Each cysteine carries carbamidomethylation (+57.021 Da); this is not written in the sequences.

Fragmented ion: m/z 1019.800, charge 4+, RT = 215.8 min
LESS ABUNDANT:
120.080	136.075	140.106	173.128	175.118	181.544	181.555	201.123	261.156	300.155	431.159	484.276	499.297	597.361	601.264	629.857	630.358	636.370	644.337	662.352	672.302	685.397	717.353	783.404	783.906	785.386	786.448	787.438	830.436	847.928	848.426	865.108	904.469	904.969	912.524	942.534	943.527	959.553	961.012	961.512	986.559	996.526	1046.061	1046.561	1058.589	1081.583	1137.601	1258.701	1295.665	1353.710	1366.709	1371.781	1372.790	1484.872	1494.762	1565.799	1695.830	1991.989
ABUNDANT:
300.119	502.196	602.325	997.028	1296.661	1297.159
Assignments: [(175.118, "y1 +R"), (602.325, "y6"), (717.353, "y7 +D"), (830.436, "y8 +I"), (943.527, "y9 +I"), (1137.601, "y11 +GH"), (1295.665, "y13 +GT"), (1366.709, "y14 +A"), (1494.762, "y15 +Q"), (1565.799, "y16 +A"), (783.404, "y16 2+"), (847.928, "y17 2+ +E"), (904.469, "y18 2+ +L"), (961.012, "y19 2+ +L"), (996.526, "y20 2+ +A"), (1046.061, "y21 2+ +V"), (1081.583, "y22 2+ +A"), (1296.661, "y26 2+"), (201.123, "b2 +LS"), (662.352, "b6"), (959.553, "b8 +LK(prop)"), (1258.701, "b10 +K(prop)D"), (629.857, "b10 2+"), (1371.781, "b11 +L"), (1484.872, "b12 +L"), (644.337, "b6-H2O"), (942.534, "b8-NH3"), (173.128, "a2"), (300.119, "int(PSD)"), (300.155, "int(K(prop)D)"), (431.159, "int(PSDM)"), (484.276, "int(K(prop)K(prop)D)"), (502.196, "int(PSDMA)"), (597.361, "int(LK(prop)K(prop)D)"), (601.264, "int(PSDMAV)"), (136.075, "imm. Y"), (630.358, "b10 2+ iso1"), (783.906, "y16 2+ iso1"), (848.426, "y17 2+ iso1"), (904.969, "y18 2+ iso1"), (961.512, "y19 2+ iso1"), (997.028, "y20 2+ iso1"), (1046.561, "y21 2+ iso1"), (1297.159, "y26 2+ iso1"), (1372.790, "b11 iso1")]
Hits:
- LSIYNALK(prop)K(prop)DLLPSDMAVALLEAQAGTGHIIDPATSAR: strong, 85%
Chemical formula: C181H299N47O57S
Explained intensity: 78%
Bond coverage: 22 of 37
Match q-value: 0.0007
Source protein: Plectin (PLEC, Q15149)
Protein's organism: Homo sapiens
Measured neutral mass: 4075.171 Da

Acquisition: Species listed for the study: Escherichia coli and Homo sapiens. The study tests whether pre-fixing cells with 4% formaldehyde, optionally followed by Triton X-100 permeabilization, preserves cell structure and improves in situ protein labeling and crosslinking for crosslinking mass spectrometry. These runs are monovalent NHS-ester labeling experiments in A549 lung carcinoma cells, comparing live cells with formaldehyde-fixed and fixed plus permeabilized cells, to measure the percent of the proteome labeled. Recorded for this sample: strain: A549; material: cells; treatment: no fixation; dose: 1 mM labeling reagent; time: 30 min labeling; medium: Ham's F-12K with 10% FBS. Proteins were subjected to digestion with trypsin. Tandem mass spectra were obtained on Orbitrap Eclipse by means of HCD fragmentation.